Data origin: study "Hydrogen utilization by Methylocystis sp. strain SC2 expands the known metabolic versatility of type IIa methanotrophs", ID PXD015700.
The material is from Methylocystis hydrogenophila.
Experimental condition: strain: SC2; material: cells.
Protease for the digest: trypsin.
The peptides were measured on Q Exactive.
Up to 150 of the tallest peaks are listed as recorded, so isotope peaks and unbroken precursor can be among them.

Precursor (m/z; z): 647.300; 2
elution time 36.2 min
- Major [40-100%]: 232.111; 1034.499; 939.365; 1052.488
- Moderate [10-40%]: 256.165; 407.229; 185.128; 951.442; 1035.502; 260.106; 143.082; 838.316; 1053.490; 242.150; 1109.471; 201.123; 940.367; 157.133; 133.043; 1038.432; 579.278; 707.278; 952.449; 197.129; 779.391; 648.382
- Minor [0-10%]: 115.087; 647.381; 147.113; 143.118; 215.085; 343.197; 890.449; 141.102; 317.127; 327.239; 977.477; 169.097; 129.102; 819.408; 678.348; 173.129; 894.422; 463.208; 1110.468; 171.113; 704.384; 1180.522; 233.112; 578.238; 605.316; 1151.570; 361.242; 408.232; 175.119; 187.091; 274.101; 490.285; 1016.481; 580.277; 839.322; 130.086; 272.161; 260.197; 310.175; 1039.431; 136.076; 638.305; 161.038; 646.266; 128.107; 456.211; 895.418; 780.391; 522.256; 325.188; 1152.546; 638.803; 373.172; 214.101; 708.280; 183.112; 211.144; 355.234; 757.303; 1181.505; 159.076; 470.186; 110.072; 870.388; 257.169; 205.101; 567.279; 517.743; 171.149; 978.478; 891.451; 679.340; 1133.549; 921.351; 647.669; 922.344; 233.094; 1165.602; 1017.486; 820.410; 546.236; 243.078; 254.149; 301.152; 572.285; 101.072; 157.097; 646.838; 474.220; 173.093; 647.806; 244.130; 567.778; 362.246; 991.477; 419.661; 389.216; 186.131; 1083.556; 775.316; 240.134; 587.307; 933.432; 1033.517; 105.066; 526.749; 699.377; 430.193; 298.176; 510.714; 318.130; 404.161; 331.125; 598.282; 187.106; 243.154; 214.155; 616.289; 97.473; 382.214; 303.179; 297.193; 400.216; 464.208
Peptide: IAAVTMEDC[+57.0215]QR
Estimated probability: 99%
Modifications: carbamidomethylation on C9; Cleavages seen: 9 of 10; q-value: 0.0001; Precursor neutral mass: 1292.585 Da; Residues whose order the peaks leave open: I1-A2
Explained peaks:
- y1, 175.119
- y2, 303.179
- y3, 463.208
- y4, 578.238
- y5, 707.278
- y6, 838.316
- y6++, 419.661
- y7, 939.365
- y7++, 470.186
- y8, 1038.432
- y9, 1109.471
- b2, 185.128
- b3, 256.165
- b4, 355.234
- y7-H2O, 921.351
- y8-H2O++, 510.714
- y9-H2O++, 546.236
- a2, 157.133
- a4, 327.239
- int AAV, 242.150
- int AVT-H2O, 254.149
- int AVT, 272.161
- int AAVT, 343.197
- Imm-Q, 101.072
- Imm-C(cam), 133.043
- b2 13C, 186.131
- int AAV 13C, 243.154
- b3 13C, 257.169
- y3 13C, 464.208
- y5 13C, 708.280
- y6 13C, 839.322
- y7 13C, 940.367
- y8 13C, 1039.431
- y9 13C, 1110.468